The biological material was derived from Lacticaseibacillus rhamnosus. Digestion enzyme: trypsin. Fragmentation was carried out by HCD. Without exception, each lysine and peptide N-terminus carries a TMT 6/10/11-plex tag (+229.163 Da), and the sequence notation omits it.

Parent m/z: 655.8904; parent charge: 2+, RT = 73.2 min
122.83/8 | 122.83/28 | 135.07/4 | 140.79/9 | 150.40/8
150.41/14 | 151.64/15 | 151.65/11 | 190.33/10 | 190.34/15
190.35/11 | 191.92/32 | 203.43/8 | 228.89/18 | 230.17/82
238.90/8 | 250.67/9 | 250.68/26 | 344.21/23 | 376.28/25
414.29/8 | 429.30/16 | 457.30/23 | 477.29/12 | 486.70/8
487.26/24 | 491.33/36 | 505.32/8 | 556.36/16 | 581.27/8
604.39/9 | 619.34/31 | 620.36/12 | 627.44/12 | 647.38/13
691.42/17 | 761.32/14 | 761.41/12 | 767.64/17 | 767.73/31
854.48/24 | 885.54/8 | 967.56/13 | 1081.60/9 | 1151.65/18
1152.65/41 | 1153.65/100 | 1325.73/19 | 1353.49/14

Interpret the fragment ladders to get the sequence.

In neutral form, the 2+ precursor at m/z 655.8904 has a mass of 1309.766 Da.

Beginning at water plus a proton (19.018), read the y ions from the C-terminus:
y1 376.28: +357.26 = K(+229.16)
y2 505.32: +129.04 = E
y3 604.39: +99.07 = V
y4 691.42: +87.03 = S
y5 854.48: +163.06 = Y
y6 967.56: +113.08 = L/I
Taking the last y ion from MH+ leaves 343.21 = N with the terminal +229.16

From a start of one proton (1.007), the b ions read from the N-terminal end:
b1 344.21: +343.20 = N with the terminal +229.16
b2 457.30: +113.09 = L/I
b3 620.36: +163.06 = Y

We match the spectrum to NIYSVEK, calculated mass 1309.765 Da. The mass differences alone cannot distinguish L from I.

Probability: 99%
Ions assigned: 376.28 [y1], 505.32 [y2], 604.39 [y3], 691.42 [y4], 854.48 [y5], 967.56 [y6], 344.21 [b1], 457.30 [b2], 620.36 [b3], 429.30 [a2], 647.38 [precursor-NH3²⁺], 230.17 [intact tag]